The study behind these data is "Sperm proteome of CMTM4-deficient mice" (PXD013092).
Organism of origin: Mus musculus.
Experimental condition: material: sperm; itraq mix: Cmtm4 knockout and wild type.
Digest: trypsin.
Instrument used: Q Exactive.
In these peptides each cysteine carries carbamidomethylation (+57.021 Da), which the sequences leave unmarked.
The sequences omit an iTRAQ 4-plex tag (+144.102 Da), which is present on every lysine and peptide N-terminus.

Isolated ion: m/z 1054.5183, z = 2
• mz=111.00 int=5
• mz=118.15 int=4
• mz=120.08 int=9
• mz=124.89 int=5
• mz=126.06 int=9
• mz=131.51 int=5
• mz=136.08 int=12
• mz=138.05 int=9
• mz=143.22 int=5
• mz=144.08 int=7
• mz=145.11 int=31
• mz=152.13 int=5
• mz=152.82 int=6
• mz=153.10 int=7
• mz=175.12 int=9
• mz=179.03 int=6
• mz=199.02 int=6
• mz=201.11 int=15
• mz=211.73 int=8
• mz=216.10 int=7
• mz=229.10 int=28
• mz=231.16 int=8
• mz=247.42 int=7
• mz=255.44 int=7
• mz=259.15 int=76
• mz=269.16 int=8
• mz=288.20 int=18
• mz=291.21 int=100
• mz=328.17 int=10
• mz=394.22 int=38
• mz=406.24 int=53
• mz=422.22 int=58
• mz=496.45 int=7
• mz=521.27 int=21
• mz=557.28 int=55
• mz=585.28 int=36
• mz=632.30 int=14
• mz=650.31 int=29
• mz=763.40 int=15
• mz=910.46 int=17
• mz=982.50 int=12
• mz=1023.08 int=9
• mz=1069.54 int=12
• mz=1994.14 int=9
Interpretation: NYYPMVQSAFIEDDK
Match confidence: firm
Theoretical neutral mass: 2107.0176 Da | Share of listed intensity explained: 77% | Bonds covered: 9 of 14 | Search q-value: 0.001 | Taxon: Mus musculus
Assigned peaks:
120.08	immonium F
136.08	immonium Y
145.11	intact tag
201.11	int(PM-CO)
216.10	int(QS)
229.10	int(PM)
231.16	a1
259.15	b1
291.21	y1
328.17	int(PMV)
394.22	a2
406.24	y2
422.22	b2
521.27	y3
557.28	a3
585.28	b3
632.30	y4-H2O
650.31	y4
763.40	y5
910.46	y6